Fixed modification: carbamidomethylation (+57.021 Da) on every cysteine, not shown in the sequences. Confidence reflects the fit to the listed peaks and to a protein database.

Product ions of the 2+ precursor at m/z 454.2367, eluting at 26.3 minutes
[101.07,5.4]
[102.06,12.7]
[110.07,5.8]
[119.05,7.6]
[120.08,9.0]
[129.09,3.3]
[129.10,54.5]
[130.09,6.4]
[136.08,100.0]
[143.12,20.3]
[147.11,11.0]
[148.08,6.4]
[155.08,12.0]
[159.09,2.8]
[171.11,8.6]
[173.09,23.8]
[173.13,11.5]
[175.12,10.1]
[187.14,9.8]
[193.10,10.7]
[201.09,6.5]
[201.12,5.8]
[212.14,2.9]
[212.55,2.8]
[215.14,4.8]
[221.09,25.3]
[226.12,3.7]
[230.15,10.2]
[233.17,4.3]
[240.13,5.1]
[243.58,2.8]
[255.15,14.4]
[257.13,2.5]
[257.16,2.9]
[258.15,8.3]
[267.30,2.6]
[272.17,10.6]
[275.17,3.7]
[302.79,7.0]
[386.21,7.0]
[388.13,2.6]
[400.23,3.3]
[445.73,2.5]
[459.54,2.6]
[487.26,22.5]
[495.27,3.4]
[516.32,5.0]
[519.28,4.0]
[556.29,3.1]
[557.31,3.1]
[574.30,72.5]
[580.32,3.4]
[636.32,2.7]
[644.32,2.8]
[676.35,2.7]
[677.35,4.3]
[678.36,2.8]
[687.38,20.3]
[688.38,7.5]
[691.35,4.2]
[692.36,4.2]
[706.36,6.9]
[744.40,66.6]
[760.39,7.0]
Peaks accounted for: 136.08 (imm Y); 574.30 (y5); 744.40 (y7); 221.09 (b2); 487.26 (y4); 143.12 (GL-CO internal); 687.38 (y6); 255.15 (y2-NH3); 173.13 (LS-CO internal); 193.10 (a2); 272.17 (y2); 175.12 (y1); 171.11 (GL internal); 258.15 (GLS internal); 201.12 (LS internal); 101.07 (imm Q); 240.13 (GLS-H2O internal); 226.12 (QP internal); 400.23 (y3); 556.29 (y5-H2O); 445.73 (p-NH3²⁺)
Hits:
* YGLSSQPR (0.99)
Formula: C39H62N12O13
Calculated monoisotopic mass: 906.4559 Da
Explained intensity: 59%
Backbone bonds with an ion: 7 of 7
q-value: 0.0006
Observed mass: 906.459 Da
Residues whose order the peaks leave open: none

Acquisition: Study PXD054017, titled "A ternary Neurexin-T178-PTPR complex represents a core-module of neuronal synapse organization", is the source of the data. Species listed for the study: Mus musculus and Rattus norvegicus. Proteolysis was carried out with trypsin. These are HCD spectra.